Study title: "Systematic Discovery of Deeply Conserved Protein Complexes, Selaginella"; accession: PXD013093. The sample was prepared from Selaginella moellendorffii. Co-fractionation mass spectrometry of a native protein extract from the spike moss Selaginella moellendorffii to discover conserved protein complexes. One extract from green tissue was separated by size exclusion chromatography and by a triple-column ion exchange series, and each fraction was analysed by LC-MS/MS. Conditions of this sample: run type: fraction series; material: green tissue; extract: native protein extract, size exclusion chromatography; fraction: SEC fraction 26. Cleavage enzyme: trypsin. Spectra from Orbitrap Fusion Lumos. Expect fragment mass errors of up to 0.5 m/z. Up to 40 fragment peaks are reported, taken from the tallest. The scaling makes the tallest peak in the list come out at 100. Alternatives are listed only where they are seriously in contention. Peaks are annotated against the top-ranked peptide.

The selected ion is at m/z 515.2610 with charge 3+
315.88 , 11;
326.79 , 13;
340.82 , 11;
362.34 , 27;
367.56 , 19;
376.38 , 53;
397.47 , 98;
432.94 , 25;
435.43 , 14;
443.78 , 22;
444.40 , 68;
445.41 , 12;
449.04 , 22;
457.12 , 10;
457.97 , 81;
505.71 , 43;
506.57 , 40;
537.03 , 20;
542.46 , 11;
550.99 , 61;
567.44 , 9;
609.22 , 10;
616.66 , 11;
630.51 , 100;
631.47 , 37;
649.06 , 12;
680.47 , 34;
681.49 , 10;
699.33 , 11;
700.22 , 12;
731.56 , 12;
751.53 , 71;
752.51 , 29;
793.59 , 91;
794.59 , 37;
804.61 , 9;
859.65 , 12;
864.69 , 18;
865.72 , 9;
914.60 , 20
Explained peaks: y4+ (444.40), y5+ (630.51), y5++ (315.88), y6+ (793.59), y6++ (397.47), y7+ (864.69), y7++ (432.94), b4+ (567.44), b5+ (680.47), b5++ (340.82), b6+ (751.53), b6++ (376.38), b7+ (914.60), b7++ (457.97), b8++ (550.99), b10++ (649.06), b11++ (699.33), b6-H2O++ (367.56), b7-H2O++ (449.04), y4+ 13C (445.41), y5+ 13C (631.47), b5+ 13C (681.49), b6+ 13C (752.51), y6+ 13C (794.59), y7+ 13C (865.72)
Sequences that fit: {"WHQDLAYWPVTK": 0.99}
Theoretical neutral mass: 1542.7619 Da | Cleavages seen: 7 of 11 | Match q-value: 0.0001 | Neutral mass: 1542.761 Da | Order not fixed by the main ion series: W1-D4, P9-V10